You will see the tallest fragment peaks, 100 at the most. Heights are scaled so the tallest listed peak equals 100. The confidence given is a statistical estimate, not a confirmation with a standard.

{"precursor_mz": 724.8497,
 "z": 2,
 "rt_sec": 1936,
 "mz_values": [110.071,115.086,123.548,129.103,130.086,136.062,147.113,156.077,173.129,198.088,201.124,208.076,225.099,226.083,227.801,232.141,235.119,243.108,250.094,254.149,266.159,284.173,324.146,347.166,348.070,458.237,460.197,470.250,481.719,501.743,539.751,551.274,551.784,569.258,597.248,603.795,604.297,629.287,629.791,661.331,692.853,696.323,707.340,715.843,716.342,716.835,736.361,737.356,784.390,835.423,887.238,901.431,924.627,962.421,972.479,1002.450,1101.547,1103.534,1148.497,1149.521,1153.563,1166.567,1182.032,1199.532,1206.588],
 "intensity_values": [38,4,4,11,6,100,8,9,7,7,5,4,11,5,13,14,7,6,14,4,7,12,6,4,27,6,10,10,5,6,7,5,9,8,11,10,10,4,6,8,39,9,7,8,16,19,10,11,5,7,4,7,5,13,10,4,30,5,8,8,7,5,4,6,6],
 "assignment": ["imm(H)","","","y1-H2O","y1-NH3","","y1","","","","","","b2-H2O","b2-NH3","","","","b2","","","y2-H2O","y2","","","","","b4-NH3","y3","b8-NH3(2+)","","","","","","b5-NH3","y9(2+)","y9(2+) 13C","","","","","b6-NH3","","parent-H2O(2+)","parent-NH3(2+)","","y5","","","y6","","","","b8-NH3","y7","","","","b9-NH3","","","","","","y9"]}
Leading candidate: QNPHHVHEWHK (prob. 99%)
Modified residues: none | Molecular formula: C65H89N23O16 | Precursor mass error: -0.6 ppm | Intensity explained: 35% | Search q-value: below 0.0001 | Order not shown by the fragments: Q1-N2, P3-H4, H7-E8

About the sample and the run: The sample under study is from Mus musculus. Protease: trypsin. Instrument: Orbitrap Exploris 480; fragmentation: HCD.